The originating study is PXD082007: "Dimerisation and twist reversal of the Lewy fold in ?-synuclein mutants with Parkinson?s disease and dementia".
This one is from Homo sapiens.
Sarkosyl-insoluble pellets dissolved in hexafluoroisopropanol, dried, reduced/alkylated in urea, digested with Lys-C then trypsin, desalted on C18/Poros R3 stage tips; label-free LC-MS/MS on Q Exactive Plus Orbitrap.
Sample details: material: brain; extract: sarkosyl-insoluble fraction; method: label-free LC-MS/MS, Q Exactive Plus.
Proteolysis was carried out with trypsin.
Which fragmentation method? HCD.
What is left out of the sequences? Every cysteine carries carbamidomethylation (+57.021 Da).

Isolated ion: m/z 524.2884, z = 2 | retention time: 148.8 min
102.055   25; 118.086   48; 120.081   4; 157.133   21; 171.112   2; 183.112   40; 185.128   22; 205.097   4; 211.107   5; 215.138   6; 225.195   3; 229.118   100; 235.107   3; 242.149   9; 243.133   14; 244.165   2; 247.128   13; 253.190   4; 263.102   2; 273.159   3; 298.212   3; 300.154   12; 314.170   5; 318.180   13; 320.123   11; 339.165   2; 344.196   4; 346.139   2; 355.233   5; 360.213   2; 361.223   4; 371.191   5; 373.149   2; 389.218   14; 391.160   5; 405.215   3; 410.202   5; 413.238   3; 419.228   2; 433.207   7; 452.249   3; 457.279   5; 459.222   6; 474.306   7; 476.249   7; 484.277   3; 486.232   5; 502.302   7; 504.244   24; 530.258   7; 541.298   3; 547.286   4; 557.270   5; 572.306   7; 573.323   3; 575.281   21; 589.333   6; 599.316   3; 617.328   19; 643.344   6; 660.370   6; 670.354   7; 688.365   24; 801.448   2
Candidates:
1. LADFGLAIEV 0.99
Modified residues: none; Molecular formula: C49H78N10O15; Bonds covered: 7 of 9; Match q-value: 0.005; Cleavage: one end was not made by the enzyme; Stretches of unproven order: L1-A2, F4-G5
Identified fragments:
m/z 102.06: immonium E
m/z 118.09: y1
m/z 120.08: immonium F
m/z 157.13: a2
m/z 171.11: int GL
m/z 185.13: b2
m/z 205.10: int FG
m/z 215.14: int IE-CO
m/z 229.12: y2-H2O
m/z 235.11: int DF-CO
m/z 242.15: int GLA
m/z 243.13: int IE
m/z 247.13: y2
m/z 263.10: int DF
m/z 298.21: int LAI
m/z 300.15: b3
m/z 314.17: int AIE
m/z 318.18: int FGL
m/z 320.12: int DFG
m/z 355.23: int GLAI
m/z 360.21: y3
m/z 389.22: int FGLA
m/z 391.16: int ADFG
m/z 413.24: y4-H2O
m/z 433.21: int DFGL
m/z 476.25: a5
m/z 486.23: b5-H2O
m/z 504.24: b5
m/z 589.33: a6
m/z 599.32: b6-H2O
m/z 617.33: b6
m/z 660.37: a7
m/z 670.35: b7-H2O
m/z 688.37: b7
m/z 801.45: b8